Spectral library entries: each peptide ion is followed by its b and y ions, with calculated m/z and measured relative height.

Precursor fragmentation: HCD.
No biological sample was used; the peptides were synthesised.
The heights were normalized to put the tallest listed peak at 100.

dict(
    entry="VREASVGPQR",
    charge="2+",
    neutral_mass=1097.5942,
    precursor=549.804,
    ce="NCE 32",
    ms2=[(175.119, 75, "y_1"), (256.177, 25, "b_2"), (385.219, 16, "b_3"), (457.252, 42, "y_4"), (500.270, 18, "y_9++"), (543.289, 16, "b_5"), (556.320, 12, "y_5"), (642.357, 42, "b_6"), (643.352, 32, "y_6"), (699.378, 73, "b_7"), (714.389, 41, "y_7"), (843.432, 100, "y_8"), (924.490, 44, "b_9")]
)

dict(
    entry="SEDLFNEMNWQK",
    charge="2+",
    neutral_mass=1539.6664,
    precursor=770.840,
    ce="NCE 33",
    ms2=[(147.113, 8, "y_1"), (217.082, 36, "b_2"), (275.171, 9, "y_2"), (332.109, 100, "b_3"), (445.193, 10, "b_4"), (461.251, 16, "y_3"), (548.748, 1, "y_8++"), (575.294, 15, "y_4"), (592.261, 1, "b_5"), (706.334, 16, "y_5"), (835.377, 12, "y_6"), (949.420, 28, "y_7"), (966.387, 1, "b_8"), (1096.488, 25, "y_8"), (1209.572, 4, "y_9"), (1266.510, 1, "b_10"), (1324.599, 6, "y_10")]
)

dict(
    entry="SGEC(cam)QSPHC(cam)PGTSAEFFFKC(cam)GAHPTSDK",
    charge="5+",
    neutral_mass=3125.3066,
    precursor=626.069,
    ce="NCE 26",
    ms2=[(145.061, 83, "b_2"), (147.113, 30, "y_1"), (274.103, 49, "b_3"), (274.140, 40, "y_5++"), (416.533, 9, "y_11+++"), (434.134, 26, "b_4"), (486.714, 12, "y_9++"), (514.578, 48, "y_13+++"), (522.187, 15, "b_9++"), (547.272, 69, "y_5"), (550.761, 26, "y_10++"), (562.193, 13, "b_5"), (624.296, 52, "y_11++"), (643.965, 22, "y_17+++"), (662.972, 12, "y_18+++"), (684.331, 21, "y_6"), (695.323, 100, "y_19+++"), (697.830, 53, "y_12++"), (748.666, 32, "y_20+++"), (771.364, 45, "y_13++"), (794.353, 25, "y_21+++"), (826.704, 20, "y_22+++"), (835.885, 24, "y_14++"), (871.404, 20, "y_15++"), (914.920, 14, "y_16++"), (1042.481, 18, "y_19++")]
)

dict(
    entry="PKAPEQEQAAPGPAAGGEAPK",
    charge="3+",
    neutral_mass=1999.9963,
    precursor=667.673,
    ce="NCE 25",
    ms2=[(147.113, 1, "y_1"), (226.155, 7, "b_2"), (244.166, 4, "y_2"), (297.192, 2, "b_3"), (315.203, 2, "y_3"), (399.211, 17, "y_9++"), (427.722, 1, "y_10++"), (454.727, 6, "b_8++"), (476.248, 100, "y_11++"), (490.246, 20, "b_9++"), (501.267, 1, "y_5"), (511.767, 17, "y_12++"), (523.287, 2, "b_5"), (525.764, 32, "b_10++"), (558.288, 7, "y_6"), (602.801, 5, "b_12++"), (629.325, 5, "y_7"), (651.346, 2, "b_6"), (686.846, 1, "b_14++"), (700.362, 2, "y_8"), (722.365, 2, "b_15++"), (780.389, 2, "b_7"), (797.415, 11, "y_9"), (843.908, 1, "b_18++"), (852.913, 1, "y_18++"), (854.437, 10, "y_10"), (879.426, 1, "b_19++"), (888.432, 2, "y_19++"), (908.447, 2, "b_8"), (951.489, 57, "y_11"), (952.479, 26, "y_20++"), (979.484, 6, "b_9"), (1022.527, 5, "y_12"), (1050.521, 31, "b_10"), (1093.564, 2, "y_13"), (1204.596, 2, "b_12")]
)

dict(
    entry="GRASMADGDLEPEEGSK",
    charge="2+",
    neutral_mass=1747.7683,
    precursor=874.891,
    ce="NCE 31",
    ms2=[(147.113, 13, "y_1"), (234.145, 9, "y_2"), (291.166, 29, "y_3"), (420.209, 20, "y_4"), (646.304, 100, "y_6"), (689.296, 43, "y_13++"), (689.304, 43, "b_7"), (775.347, 8, "y_7"), (861.352, 49, "b_9"), (888.431, 10, "y_8"), (1060.479, 9, "y_10"), (1103.479, 100, "b_11"), (1329.574, 7, "b_13"), (1458.617, 9, "b_14")]
)

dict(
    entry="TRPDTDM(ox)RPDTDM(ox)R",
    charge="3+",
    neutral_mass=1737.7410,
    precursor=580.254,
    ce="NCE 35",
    ms2=[(175.119, 6, "y_1"), (258.156, 74, "b_2"), (322.154, 53, "y_2"), (470.236, 12, "b_4"), (495.227, 66, "b_8++"), (527.226, 40, "y_8++"), (601.267, 9, "b_10++"), (686.310, 100, "b_6"), (709.304, 77, "b_12++"), (750.309, 11, "y_6")]
)

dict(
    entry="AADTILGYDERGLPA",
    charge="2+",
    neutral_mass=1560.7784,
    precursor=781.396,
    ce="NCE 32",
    ms2=[(143.081, 13, "b_2"), (187.108, 100, "y_2"), (258.108, 16, "b_3"), (300.192, 1, "y_3"), (357.213, 1, "y_4"), (359.156, 50, "b_4"), (472.240, 19, "b_5"), (513.314, 6, "y_5"), (545.780, 1, "y_10++"), (585.324, 3, "b_6"), (631.804, 1, "b_12++"), (642.346, 32, "b_7"), (642.357, 32, "y_6"), (757.384, 11, "y_7"), (805.409, 1, "b_8"), (920.436, 14, "b_9"), (920.447, 14, "y_8"), (977.469, 80, "y_9"), (1090.553, 73, "y_10"), (1203.637, 10, "y_11"), (1205.580, 2, "b_11"), (1262.601, 7, "b_12"), (1304.684, 3, "y_12"), (1375.685, 17, "b_13"), (1419.711, 2, "y_13")]
)

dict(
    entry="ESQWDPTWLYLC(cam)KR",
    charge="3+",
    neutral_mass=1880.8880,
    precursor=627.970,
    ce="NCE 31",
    ms2=[(175.119, 5, "y_1"), (217.082, 2, "b_2"), (288.668, 1, "y_4++"), (303.214, 2, "y_2"), (345.140, 2, "b_3"), (370.200, 4, "y_5++"), (426.742, 2, "y_6++"), (463.245, 9, "y_3"), (519.781, 10, "y_7++"), (531.220, 1, "b_4"), (570.305, 10, "y_8++"), (576.329, 14, "y_4"), (618.832, 100, "y_9++"), (676.345, 35, "y_10++"), (739.392, 37, "y_5"), (769.385, 18, "y_11++"), (833.414, 1, "y_12++"), (852.476, 26, "y_6"), (876.930, 1, "y_13++"), (1038.555, 15, "y_7"), (1139.603, 6, "y_8"), (1236.656, 10, "y_9"), (1351.683, 2, "y_10")]
)

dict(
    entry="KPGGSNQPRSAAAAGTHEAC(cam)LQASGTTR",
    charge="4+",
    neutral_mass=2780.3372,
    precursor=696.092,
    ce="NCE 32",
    ms2=[(175.119, 4, "y_1"), (226.155, 7, "b_2"), (276.167, 2, "y_2"), (283.176, 3, "b_3"), (377.214, 1, "y_3"), (434.236, 7, "y_4"), (497.243, 1, "y_9++"), (521.268, 21, "y_5"), (530.269, 15, "b_17+++"), (540.781, 3, "b_11++"), (567.937, 7, "y_17+++"), (573.284, 53, "b_18+++"), (576.299, 4, "b_12++"), (591.616, 4, "y_18+++"), (592.305, 29, "y_6"), (596.963, 28, "b_19+++"), (611.818, 4, "b_13++"), (620.627, 4, "y_19+++"), (647.337, 3, "b_14++"), (650.306, 28, "b_20+++"), (665.812, 16, "y_12++"), (669.331, 3, "b_7"), (675.847, 6, "b_15++"), (720.363, 34, "y_7"), (726.371, 33, "b_16++"), (730.687, 17, "b_22+++"), (754.366, 6, "b_23+++"), (780.365, 2, "y_15++"), (794.901, 5, "b_17++"), (833.448, 20, "y_8"), (833.730, 3, "y_25+++"), (852.737, 30, "y_26+++"), (859.422, 2, "b_18++"), (885.088, 100, "y_27+++"), (886.921, 2, "y_18++"), (993.478, 28, "y_9"), (1031.498, 4, "b_21++"), (1064.515, 31, "y_10"), (1080.554, 10, "b_11"), (1193.558, 17, "y_11")]
)

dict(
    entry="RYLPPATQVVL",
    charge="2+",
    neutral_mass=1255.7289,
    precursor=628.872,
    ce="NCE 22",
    ms2=[(132.102, 2, "y_1"), (231.170, 16, "y_2"), (314.184, 1, "b_5++"), (320.172, 1, "b_2"), (330.239, 2, "y_3"), (349.703, 1, "b_6++"), (400.227, 4, "b_7++"), (433.256, 19, "b_3"), (458.297, 1, "y_4"), (464.256, 23, "b_8++"), (513.790, 100, "b_9++"), (530.309, 1, "b_4"), (559.345, 1, "y_5"), (563.324, 55, "b_10++"), (698.398, 7, "b_6"), (727.435, 1, "y_7"), (799.446, 4, "b_7"), (824.488, 13, "y_8"), (927.505, 22, "b_8"), (1026.573, 31, "b_9"), (1125.641, 2, "b_10")]
)

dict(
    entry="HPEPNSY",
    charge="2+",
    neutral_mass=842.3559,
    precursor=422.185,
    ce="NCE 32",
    ms2=[(182.081, 86, "y_1"), (235.119, 100, "b_2"), (269.113, 28, "y_2"), (331.648, 1, "b_6++"), (364.162, 51, "b_3"), (461.214, 12, "b_4"), (480.209, 3, "y_4"), (575.257, 31, "b_5"), (609.251, 2, "y_5"), (662.289, 10, "b_6")]
)

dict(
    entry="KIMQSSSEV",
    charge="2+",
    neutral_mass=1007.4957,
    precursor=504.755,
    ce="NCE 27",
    ms2=[(118.086, 58, "y_1"), (242.186, 5, "b_2"), (247.129, 8, "y_2"), (294.662, 2, "b_5++"), (334.161, 4, "y_3"), (373.227, 11, "b_3"), (421.193, 2, "y_4"), (446.216, 4, "b_8++"), (501.285, 11, "b_4"), (508.225, 5, "y_5"), (588.317, 8, "b_5"), (636.284, 4, "y_6"), (675.349, 19, "b_6"), (762.381, 34, "b_7"), (767.324, 3, "y_7"), (891.424, 100, "b_8")]
)

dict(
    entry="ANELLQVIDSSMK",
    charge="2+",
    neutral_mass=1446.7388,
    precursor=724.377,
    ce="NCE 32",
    ms2=[(147.113, 21, "y_1"), (186.087, 70, "b_2"), (278.153, 6, "y_2"), (315.130, 100, "b_3"), (365.185, 19, "y_3"), (428.214, 39, "b_4"), (452.217, 38, "y_4"), (541.298, 11, "b_5"), (567.244, 40, "y_5"), (669.357, 3, "b_6"), (680.328, 65, "y_6"), (768.425, 5, "b_7"), (779.397, 63, "y_7"), (907.455, 76, "y_8"), (1020.539, 93, "y_9"), (1133.623, 37, "y_10"), (1262.666, 15, "y_11")]
)